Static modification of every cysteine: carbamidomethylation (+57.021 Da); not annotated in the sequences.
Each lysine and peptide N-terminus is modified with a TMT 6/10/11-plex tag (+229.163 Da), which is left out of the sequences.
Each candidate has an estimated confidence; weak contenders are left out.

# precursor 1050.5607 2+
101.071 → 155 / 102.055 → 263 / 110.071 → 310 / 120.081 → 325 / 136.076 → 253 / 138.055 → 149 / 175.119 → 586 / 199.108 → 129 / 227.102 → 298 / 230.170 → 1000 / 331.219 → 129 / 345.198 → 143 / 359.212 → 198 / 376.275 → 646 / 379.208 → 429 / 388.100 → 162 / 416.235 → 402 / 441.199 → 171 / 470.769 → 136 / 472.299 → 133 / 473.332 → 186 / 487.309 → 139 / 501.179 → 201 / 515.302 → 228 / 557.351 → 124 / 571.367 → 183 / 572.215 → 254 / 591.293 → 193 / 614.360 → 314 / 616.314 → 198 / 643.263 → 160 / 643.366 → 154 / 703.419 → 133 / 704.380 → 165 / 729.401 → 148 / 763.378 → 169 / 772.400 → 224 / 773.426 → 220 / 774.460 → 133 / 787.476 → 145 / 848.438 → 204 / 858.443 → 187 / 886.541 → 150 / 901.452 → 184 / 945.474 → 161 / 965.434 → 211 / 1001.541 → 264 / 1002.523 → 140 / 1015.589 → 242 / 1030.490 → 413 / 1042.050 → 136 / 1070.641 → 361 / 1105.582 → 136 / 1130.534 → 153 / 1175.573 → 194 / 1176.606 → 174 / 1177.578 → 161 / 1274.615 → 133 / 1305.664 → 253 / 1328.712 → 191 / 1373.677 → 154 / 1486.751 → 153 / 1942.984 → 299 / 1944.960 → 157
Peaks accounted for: 101.071 (Imm-Q) | 102.055 (Imm-E) | 120.081 (Imm-F) | 175.119 (y1) | 230.170 (cleaved tag) | 416.235 (b2) | 487.309 (a3) | 515.302 (b3) | 614.360 (y5) | 643.366 (b4) | 772.400 (b5) | 901.452 (b6) | 1030.490 (b7) | 1042.050 (p-NH3^2) | 1070.641 (y9) | 1274.615 (b9) | 1328.712 (y11) | 1373.677 (b10) | 1486.751 (b11)
First choice: GEVQEEEPFVLPLTQR
Assignment confidence: 0.99
Modifications: only the fixed ones | Calculated monoisotopic mass: 2099.1102 Da | Share of listed intensity explained: 38% | Bond coverage: 10 of 15 | Protein match: Titin (TTN, Q8WZ42) | Protein's organism: Homo sapiens | Precursor neutral mass: 2099.107 Da

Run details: The sample originates from Homo sapiens. Sample details: run type: fraction series; material: synovial tissue; mixed groups: rheumatoid arthritis pools and osteoarthritis pools; extract: high pH reversed-phase peptide fraction. The proteins were cleaved with trypsin. The fragmentation method was HCD, and the measurements were made on Q Exactive.